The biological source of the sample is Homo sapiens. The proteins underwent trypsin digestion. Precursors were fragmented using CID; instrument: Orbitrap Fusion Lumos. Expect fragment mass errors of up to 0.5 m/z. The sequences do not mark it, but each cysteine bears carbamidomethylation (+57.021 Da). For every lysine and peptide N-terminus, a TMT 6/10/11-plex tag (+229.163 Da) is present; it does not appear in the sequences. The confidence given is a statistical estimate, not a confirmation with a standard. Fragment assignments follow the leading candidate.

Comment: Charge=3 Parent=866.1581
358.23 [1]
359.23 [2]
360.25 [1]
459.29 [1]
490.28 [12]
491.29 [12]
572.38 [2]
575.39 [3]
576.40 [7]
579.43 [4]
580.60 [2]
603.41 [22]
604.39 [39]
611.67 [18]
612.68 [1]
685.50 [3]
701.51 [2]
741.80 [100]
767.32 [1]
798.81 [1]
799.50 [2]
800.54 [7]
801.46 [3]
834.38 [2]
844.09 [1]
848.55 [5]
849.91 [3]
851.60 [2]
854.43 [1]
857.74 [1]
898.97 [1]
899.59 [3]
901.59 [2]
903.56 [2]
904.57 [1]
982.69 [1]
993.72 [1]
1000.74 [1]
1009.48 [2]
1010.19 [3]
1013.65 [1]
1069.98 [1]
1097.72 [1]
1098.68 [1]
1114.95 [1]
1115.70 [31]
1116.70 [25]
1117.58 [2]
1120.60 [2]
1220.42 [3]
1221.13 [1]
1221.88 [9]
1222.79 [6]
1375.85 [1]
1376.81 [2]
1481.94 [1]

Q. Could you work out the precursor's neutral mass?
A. 2595.452 Da, calculated as (m/z − 1.00728) × 3.

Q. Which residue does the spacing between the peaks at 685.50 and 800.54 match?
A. Peak-to-peak difference 115.04; matches aspartate (D), residue mass 115.03.

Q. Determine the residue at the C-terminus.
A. R, that is, arginine.

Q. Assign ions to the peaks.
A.
ion	m/z
y5	579.43
y9	1221.88
y9(2+)	611.67
y11	1481.94
y11(2+)	741.80
y13(2+)	848.55
b3	572.38
b4	685.50
b5	800.54
b8	1115.70
y5 13C	580.60
b5 13C	801.46
b8 13C	1116.70
y9 13C	1222.79

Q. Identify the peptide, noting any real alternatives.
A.
1) QTIIDTVDPYPMGKPPLPR: 0.99

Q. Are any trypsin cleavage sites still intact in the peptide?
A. None were missed.